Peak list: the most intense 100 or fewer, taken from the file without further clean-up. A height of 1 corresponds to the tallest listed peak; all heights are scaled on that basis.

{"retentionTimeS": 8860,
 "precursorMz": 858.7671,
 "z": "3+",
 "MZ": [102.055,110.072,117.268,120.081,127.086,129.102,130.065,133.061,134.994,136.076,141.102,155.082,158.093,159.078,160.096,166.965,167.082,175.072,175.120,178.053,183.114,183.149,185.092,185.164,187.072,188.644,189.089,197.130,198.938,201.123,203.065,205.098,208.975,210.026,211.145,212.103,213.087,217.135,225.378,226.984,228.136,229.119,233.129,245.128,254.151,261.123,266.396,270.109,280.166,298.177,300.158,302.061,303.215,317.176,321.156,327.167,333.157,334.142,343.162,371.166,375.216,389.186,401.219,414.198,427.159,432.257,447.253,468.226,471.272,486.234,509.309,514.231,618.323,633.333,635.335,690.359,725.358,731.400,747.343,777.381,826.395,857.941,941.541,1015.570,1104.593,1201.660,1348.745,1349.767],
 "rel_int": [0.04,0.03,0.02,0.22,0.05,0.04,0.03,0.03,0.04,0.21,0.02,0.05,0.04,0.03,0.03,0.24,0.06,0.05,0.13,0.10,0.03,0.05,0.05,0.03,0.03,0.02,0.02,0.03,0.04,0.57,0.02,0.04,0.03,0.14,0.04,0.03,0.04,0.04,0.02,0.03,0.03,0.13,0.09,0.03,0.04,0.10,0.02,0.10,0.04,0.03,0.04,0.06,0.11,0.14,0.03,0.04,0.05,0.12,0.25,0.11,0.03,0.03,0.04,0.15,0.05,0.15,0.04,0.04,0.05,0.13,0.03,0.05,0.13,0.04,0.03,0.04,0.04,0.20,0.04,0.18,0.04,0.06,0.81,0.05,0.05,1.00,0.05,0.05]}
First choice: DINAFGELPDGPFPYPIIADEKR - 0.99
PTMs: none; Monoisotopic mass: 2573.2802 Da; Precursor error: -0.3 ppm; Share of listed intensity explained: 68%; Bonds covered: 13 of 22; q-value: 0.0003; Order not fixed by the main ion series: D1-I2, F5-E7, L8-P12, P16-I17, A19-D20
Peak labels: 1201.660 y10, 941.541 y8, 201.123 a2, 343.162 b3, 120.081 Imm-F, 136.076 Imm-Y, 731.400 y6, 432.257 y3, 414.198 b4, 229.119 b2, 618.323 y5, 175.120 y1, 334.142 int FGE, 303.215 y2, 270.109 int PDG, 261.123 int PY, 233.129 int PY-CO, 1104.593 y9, 183.149 int LP-CO, 185.092 int PD-CO, 471.272 y8²⁺, 333.157 int NAF, 155.082 int GP, 1348.745 y11, 514.231 int PDGPF, 127.086 int GP-CO, 205.098 int FG, 102.055 Imm-E, 747.343 b7, 300.158 int GEL, 217.135 int PF-CO, 213.087 int PD, 211.145 int LP, 158.093 y1-NH3, 187.072 int GE, 245.128 int PF, 228.136 int IN, 159.078 int GE-CO

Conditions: Species sampled: Ixodes scapularis. Extracellular vesicles secreted by ex vivo cultured salivary glands of partially fed adult female Ixodes scapularis were purified on a sucrose density gradient and their protein cargo was characterised by label-free proteomics. This is a descriptive cargo catalogue from two independent vesicle preparations, with no compared conditions. Salivary gland culture 24 h in vesicle-free L15C300; vesicles concentrated (300 kDa), sucrose gradient, ultracentrifuged; SDS-PAGE, silver stain, in-gel trypsin/Lys-C digestion, ZipTip; nanoLC C18 180 min gradient, Q Exactive HF DDA. The sample: material: salivary gland extracellular vesicles; time: partially fed adult female, 24 hours ex vivo culture; medium: L15C300 vesicle-free medium; extract: sucrose gradient vesicle fraction. Protease: trypsin. MS instrument: Q Exactive HF.